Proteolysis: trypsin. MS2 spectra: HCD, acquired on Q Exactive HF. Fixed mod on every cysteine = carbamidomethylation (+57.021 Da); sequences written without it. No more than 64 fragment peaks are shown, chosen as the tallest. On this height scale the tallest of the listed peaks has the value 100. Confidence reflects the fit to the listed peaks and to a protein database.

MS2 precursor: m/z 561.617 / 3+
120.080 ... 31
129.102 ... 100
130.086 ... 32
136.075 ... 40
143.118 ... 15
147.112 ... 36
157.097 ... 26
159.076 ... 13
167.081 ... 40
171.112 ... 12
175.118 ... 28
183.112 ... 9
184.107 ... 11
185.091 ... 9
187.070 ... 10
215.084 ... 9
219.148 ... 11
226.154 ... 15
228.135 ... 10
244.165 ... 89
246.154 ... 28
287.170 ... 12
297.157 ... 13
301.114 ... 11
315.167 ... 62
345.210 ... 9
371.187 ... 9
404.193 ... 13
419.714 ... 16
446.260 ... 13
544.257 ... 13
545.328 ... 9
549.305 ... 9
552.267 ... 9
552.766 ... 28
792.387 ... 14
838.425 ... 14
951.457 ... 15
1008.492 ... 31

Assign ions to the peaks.
147.112 (y1) | 244.165 (y2) | 345.210 (y3) | 446.260 (y4) | 545.328 (y5) | 1008.492 (y9) | 792.387 (y14^2+) | 157.097 (b2) | 130.086 (y1-NH3) | 226.154 (y2-H2O) | 129.102 (a2) | 159.076 (internal-GE-CO) | 187.070 (internal-GE) | 301.114 (internal-GEN) | 120.080 (immonium F) | 136.075 (immonium Y)

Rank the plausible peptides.
VGENFKQDGYVTTPK
P(correct): 0.99